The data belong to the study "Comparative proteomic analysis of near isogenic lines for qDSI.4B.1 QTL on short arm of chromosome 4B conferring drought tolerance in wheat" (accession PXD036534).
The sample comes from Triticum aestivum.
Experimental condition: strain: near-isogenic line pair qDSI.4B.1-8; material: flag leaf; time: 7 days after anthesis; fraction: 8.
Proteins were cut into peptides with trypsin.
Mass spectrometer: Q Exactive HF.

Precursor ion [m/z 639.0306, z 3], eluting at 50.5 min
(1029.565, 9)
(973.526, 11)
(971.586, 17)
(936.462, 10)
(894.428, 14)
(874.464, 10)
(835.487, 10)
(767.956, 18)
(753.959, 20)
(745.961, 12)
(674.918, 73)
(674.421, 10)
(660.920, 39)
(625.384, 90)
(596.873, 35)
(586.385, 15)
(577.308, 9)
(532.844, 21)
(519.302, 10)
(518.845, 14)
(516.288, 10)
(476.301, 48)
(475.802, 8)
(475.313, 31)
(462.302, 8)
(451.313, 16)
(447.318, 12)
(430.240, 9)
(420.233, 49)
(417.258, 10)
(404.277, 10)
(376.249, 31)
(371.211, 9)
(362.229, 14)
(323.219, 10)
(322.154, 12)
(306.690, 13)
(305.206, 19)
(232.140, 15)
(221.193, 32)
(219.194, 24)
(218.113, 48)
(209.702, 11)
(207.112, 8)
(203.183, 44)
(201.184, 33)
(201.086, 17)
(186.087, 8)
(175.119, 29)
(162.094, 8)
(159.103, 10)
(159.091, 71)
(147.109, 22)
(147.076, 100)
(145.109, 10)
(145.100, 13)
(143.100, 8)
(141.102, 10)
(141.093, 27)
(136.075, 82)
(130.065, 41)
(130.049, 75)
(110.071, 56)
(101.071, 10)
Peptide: [iTRAQ8plex]-DVK[iTRAQ8plex]IQGVWYAQ
Estimated confidence: 99%
Molecular formula: C75[13C]14H139N21[15N]2O23
Mass error: -6.5 ppm
Assigned peaks:
147.076  y1
218.113  y2
420.233  b1
519.302  b2
476.301  b3(2+)
532.844  b4(2+)
596.873  b5(2+)
625.384  b6(2+)
674.918  b7(2+)
767.956  b8(2+)
130.049  y1-NH3
201.086  y2-NH3
186.087  int(QG)
101.071  imm Q
136.075  imm Y
159.091  imm W